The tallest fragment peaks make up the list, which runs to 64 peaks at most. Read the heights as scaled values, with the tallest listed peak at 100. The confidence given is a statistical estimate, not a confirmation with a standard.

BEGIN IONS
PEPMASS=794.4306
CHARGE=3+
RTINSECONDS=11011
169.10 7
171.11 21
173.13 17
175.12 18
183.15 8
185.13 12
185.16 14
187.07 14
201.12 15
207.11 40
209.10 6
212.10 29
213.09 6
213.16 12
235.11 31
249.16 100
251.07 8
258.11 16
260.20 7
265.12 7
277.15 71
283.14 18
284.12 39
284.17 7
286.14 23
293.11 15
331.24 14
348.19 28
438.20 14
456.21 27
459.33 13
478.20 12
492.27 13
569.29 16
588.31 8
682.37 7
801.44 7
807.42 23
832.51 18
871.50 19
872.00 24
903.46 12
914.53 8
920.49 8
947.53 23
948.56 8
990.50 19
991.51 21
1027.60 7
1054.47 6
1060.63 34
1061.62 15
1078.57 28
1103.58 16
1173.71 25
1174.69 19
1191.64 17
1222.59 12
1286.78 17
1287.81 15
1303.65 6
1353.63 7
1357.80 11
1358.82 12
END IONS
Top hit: LYAYEPADTALLLDNMKKALK
Confidence in the match: confident, 99%
Calculated mass: 2380.2712 Da | Explained intensity: 42% | Observed mass: 2380.270 Da | Order not fixed by the main ion series: L1-Y2, Y4-E5, P6-A10, N15-K17, L20-K21
Annotation: 249.16 -> a(2); 260.20 -> y(2); 277.15 -> b(2); 284.12 -> int(PAD); 331.24 -> y(3); 348.19 -> b(3); 456.21 -> int(PADTA); 459.33 -> y(4); 569.29 -> int(PADTAL); 832.51 -> y(7); 871.50 -> y(16) 2+; 872.00 -> y(16) 2+ iso1; 947.53 -> y(8); 1060.63 -> y(9); 1173.71 -> y(10); 1286.78 -> y(11); 1303.65 -> b(12)-H2O

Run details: organism=Homo sapiens. The sample: material: colon mucosa biopsy; clinical group: rheumatoid arthritis, gastrointestinal healthy; method: label-free LC-MS/MS, Q Exactive Plus, positive DDA. Digestion enzyme: trypsin. The technique used to fragment the peptides was HCD.